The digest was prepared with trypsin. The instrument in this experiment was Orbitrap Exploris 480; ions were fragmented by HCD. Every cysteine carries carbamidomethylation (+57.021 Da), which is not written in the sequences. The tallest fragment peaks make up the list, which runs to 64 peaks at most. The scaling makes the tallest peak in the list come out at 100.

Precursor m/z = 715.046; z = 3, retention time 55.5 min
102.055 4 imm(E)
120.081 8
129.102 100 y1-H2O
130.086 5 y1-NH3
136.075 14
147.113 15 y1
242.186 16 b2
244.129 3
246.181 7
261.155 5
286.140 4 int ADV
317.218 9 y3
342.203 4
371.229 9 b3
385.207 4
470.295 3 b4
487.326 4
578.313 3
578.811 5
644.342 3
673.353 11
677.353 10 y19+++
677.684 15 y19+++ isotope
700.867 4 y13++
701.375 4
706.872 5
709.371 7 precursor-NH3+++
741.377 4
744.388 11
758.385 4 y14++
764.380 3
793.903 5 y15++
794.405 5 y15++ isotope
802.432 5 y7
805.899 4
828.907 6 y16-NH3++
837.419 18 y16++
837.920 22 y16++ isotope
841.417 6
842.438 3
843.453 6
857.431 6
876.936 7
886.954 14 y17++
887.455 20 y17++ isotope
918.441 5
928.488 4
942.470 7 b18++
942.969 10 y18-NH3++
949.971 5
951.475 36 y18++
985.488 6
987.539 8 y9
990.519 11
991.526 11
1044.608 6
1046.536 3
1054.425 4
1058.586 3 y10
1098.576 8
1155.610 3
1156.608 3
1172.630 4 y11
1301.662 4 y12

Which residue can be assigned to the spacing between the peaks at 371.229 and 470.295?
Gap 99.066: valine (V), residue mass 99.068.

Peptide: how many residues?
Residues: 20.

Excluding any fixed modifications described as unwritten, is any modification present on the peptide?
Nope.

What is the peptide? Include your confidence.
LKEVSADVENAGKQEIDGLK [99%]
Probable second peptide in the scan: VSGM[+15.9949]AAEGGNYVFVAPDKEGK [z=3] - b3 244.129, y6 673.353, y7 744.388, y8 843.453, y9 990.519